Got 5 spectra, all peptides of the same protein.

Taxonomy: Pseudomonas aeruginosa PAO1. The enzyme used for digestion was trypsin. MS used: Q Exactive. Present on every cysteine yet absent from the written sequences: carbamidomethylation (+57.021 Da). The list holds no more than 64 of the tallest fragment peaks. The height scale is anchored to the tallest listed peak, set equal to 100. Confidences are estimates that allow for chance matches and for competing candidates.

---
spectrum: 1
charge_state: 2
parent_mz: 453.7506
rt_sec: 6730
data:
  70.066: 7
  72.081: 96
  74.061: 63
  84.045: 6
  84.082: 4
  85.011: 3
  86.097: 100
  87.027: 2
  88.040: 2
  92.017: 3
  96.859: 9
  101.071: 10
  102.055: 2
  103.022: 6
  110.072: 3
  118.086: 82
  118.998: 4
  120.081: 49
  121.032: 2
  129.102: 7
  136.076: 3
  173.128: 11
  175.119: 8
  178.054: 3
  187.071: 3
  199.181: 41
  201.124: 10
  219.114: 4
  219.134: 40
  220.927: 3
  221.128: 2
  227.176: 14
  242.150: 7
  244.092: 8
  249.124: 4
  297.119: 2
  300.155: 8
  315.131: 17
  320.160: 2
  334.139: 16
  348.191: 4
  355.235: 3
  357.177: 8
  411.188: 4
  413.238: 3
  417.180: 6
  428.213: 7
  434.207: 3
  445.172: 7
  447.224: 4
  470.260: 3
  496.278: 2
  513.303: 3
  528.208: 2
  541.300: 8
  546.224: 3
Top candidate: LLQDAFTV
Confidence: 99%
Annotation: {"y1": 118.086, "y2": 219.134, "b2": 227.176, "b3": 355.235, "b4": 470.260, "b5": 541.300, "y2-H2O": 201.124, "y3-H2O": 348.191, "a2": 199.181, "a5": 513.303, "int. DA": 187.071, "int. AF": 219.114, "int. FT-CO": 221.128, "int. LQ": 242.150, "int. QD": 244.092, "int. FT": 249.124, "int. QDA": 315.131, "int. AFT": 320.160, "int. DAF": 334.139, "int. LQD": 357.177, "int. LQDA": 428.213, "immonium V": 72.081, "immonium T": 74.061, "immonium Q-NH3": 84.045, "immonium L/I": 86.097, "immonium D": 88.040, "immonium Q": 101.071, "immonium F": 120.081}

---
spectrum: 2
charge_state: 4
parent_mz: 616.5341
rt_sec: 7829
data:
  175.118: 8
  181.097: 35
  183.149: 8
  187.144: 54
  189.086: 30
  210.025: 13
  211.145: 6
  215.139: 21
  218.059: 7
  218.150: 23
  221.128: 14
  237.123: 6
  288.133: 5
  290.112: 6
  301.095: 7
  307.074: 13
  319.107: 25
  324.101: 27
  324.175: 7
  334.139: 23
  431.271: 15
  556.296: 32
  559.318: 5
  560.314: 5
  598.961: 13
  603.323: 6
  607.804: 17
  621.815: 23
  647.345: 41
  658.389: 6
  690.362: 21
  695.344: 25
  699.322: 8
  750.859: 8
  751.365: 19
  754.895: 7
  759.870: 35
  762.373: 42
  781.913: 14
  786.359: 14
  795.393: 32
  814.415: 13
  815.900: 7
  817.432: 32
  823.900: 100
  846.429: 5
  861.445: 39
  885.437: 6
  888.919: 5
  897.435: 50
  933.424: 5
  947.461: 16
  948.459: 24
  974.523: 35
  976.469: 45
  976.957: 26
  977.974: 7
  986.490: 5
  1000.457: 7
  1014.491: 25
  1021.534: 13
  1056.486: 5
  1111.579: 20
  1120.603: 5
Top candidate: STYCGTFGAEFMHIVDSEQRK
Confidence: 99%
Annotation: {"y3": 431.271, "y4": 560.314, "y5": 647.345, "y5^2": 324.175, "y6": 762.373, "y7": 861.445, "y8": 974.523, "y9": 1111.579, "y9^2": 556.296, "y10^2": 621.815, "y11^2": 695.344, "y12^2": 759.870, "y13^2": 795.393, "y14^2": 823.900, "y15^2": 897.435, "y17^2": 976.469, "y18^2": 1056.486, "b2": 189.086, "y12-H2O^2": 750.859, "y15-NH3^2": 888.919, "b3-H2O": 334.139, "int. CG": 218.059, "int. CGT-H2O": 301.095, "int. CGT": 319.107, "int. YC": 324.101}

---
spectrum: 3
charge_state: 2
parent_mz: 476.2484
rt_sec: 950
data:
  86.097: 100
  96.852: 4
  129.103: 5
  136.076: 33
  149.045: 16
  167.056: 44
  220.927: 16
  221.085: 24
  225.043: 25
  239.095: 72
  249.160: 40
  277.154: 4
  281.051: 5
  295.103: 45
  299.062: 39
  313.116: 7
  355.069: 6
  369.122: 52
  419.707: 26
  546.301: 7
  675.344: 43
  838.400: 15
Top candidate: IYEDRQK
Confidence: 90%
Annotation: {"y4": 546.301, "y5": 675.344, "y6": 838.400, "y6^2": 419.707, "b2": 277.154, "y1-H2O": 129.103, "a2": 249.160, "immonium L/I": 86.097, "immonium Y": 136.076}

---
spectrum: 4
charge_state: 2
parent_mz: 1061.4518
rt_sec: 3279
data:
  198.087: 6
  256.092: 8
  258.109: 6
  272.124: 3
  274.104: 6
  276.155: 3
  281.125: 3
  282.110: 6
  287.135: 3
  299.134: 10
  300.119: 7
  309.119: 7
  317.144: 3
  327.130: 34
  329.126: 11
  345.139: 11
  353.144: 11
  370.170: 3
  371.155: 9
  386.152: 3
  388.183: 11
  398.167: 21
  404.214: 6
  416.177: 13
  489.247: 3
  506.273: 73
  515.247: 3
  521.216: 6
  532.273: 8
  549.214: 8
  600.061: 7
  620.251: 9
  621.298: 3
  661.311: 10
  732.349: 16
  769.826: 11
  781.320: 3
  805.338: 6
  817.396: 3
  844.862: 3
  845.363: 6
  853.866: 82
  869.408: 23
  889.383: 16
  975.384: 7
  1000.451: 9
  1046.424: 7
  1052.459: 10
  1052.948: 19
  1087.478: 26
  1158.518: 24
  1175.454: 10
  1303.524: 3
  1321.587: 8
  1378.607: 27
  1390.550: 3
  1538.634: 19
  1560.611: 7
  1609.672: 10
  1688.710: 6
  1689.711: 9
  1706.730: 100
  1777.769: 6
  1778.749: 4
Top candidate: EGSAAPACGYASMHAEQQEK
Confidence: 99%
Annotation: {"y2": 276.155, "y3": 404.214, "y4": 532.273, "y5": 661.311, "y6": 732.349, "y7": 869.408, "y8": 1000.451, "y9": 1087.478, "y10": 1158.518, "y11": 1321.587, "y12": 1378.607, "y13": 1538.634, "y13^2": 769.826, "y14": 1609.672, "y14^2": 805.338, "y15": 1706.730, "y15^2": 853.866, "y16": 1777.769, "y16^2": 889.383, "b3": 274.104, "b4": 345.139, "b5": 416.177, "b14": 1390.550, "y4-NH3": 515.247, "y15-H2O": 1688.710, "y15-NH3": 1689.711, "y15-H2O^2": 844.862, "y15-NH3^2": 845.363, "b3-H2O": 256.092, "b4-H2O": 327.130, "b5-H2O": 398.167, "a4": 317.144, "a5": 388.183, "p-NH3^2": 1052.948, "int. EQ": 258.109, "int. GSAA": 287.135, "int. PAC": 329.126, "int. PACG": 386.152, "int. PACGY": 549.214, "int. PACGYA": 620.251}

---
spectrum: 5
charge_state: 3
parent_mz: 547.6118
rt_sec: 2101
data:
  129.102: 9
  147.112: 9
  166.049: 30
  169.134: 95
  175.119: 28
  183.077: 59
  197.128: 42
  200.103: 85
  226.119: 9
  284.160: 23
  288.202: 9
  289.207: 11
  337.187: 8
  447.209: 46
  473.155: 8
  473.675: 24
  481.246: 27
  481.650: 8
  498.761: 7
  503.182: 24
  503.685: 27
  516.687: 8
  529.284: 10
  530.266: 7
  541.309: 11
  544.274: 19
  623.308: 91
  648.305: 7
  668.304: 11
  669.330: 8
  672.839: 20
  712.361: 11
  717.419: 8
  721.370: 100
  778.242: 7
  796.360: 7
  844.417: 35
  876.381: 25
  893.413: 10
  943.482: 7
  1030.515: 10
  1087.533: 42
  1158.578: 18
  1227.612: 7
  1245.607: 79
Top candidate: AQPVSAGSVSSEHEKK
Confidence: 99%
Annotation: {"y1": 147.112, "y4": 541.309, "y7": 844.417, "y8": 943.482, "y9": 1030.515, "y10": 1087.533, "y10^2": 544.274, "y11": 1158.578, "y12": 1245.607, "y12^2": 623.308, "y13^2": 672.839, "y14^2": 721.370, "y14^3": 481.246, "b2": 200.103, "y1-H2O": 129.102, "y12-H2O": 1227.612, "y14-H2O^2": 712.361, "b2-NH3": 183.077, "int. PV-CO": 169.134, "int. PV": 197.128, "int. QP": 226.119, "int. PVS": 284.160}

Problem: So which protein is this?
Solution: 2-oxoglutarate dehydrogenase E1 component (sucA, Q9I3D3).

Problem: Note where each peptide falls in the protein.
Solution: AQPVSAGSVSSEHEKK (77-92), STYCGTFGAEFMHIVDSEQRK (166-186), IYEDRQK (585-591), EGSAAPACGYASMHAEQQEK (916-935), LLQDAFTV (936-943).

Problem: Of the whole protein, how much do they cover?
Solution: That is 72 of 943 residues, so 8%.